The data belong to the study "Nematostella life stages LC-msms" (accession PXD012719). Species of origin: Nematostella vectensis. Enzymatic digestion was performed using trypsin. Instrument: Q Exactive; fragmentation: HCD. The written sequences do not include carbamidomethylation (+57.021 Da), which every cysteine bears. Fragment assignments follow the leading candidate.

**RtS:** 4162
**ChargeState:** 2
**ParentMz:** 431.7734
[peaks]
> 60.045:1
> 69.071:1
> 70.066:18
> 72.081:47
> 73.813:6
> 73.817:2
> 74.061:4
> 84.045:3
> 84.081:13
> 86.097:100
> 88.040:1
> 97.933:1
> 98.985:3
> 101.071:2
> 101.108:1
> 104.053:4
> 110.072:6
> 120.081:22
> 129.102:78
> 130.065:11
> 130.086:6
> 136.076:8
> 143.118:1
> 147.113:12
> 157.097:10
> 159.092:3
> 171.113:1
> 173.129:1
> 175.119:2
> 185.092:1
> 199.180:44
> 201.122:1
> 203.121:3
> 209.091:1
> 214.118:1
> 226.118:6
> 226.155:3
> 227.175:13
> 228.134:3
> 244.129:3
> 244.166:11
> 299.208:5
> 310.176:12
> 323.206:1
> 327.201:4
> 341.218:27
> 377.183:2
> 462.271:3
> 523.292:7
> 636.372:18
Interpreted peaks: y1 147.113, y2 310.176, y5 523.292, y6 636.372, b2 227.175, y1-H2O 129.102, y1-NH3 130.086, a2 199.180, internal IG-CO 143.118, internal GV 157.097, internal IG 171.113, internal GGV 214.118, internal IGG 228.134, internal IGGV 327.201, internal IIGG 341.218, internal GGVY 377.183, V immonium 72.081, K-NH3 immonium 84.081, L/I immonium 86.097, K immonium 101.108, Y immonium 136.076
Possible sequences:
  LIIGGVYK, probability 0.85
Modifications: none; Monoisotopic mass: 861.5324 Da; Mass error: -0.2 ppm; Cleavages seen: 4 of 7; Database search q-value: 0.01; Measured neutral mass: 861.532 Da; Residues whose order the peaks leave open: G4-V6